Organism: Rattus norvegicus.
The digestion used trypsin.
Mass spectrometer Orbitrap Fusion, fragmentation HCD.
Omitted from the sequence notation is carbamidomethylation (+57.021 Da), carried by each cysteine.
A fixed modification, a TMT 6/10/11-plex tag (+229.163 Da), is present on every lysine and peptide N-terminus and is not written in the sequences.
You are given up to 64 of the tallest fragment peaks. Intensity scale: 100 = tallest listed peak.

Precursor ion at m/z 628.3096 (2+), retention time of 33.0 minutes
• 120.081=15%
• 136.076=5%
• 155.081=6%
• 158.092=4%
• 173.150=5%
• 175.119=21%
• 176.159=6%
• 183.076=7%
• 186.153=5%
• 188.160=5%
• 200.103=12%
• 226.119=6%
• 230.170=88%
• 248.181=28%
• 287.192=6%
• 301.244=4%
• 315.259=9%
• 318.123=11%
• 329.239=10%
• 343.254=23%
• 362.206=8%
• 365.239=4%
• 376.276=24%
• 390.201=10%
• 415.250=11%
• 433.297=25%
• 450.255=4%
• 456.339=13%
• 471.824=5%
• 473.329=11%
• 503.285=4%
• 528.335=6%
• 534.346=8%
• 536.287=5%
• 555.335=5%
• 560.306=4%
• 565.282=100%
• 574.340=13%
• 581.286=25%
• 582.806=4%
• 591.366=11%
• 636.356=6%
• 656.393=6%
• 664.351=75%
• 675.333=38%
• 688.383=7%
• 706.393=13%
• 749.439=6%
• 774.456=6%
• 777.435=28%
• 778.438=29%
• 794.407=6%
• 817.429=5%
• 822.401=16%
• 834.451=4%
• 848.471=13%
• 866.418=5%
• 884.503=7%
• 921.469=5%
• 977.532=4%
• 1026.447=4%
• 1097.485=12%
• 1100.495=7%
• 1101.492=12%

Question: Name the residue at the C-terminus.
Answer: Residue: arginine (R).

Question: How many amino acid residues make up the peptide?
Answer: It contains 8 residues.

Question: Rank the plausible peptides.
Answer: CLGDFVCR
Confidence in the match: 99%

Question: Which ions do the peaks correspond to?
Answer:
175.119,y1
581.286,y4
866.418,y7
390.201,b1
503.285,b2
560.306,b3
675.333,b4
822.401,b5
921.469,b6
158.092,y1-NH3
318.123,y2-NH3
362.206,a1
794.407,a5
120.081,imm(F)
230.170,cleaved tag

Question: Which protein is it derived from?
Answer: Cyclin-dependent kinase 5 regulatory subunit 2 (Cdk5r2, F1M491), residues 189 to 196.

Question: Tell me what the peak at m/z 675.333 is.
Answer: That's b4 at m/z 675.333, in other words the first 4 residues (CLGD), charge 1+.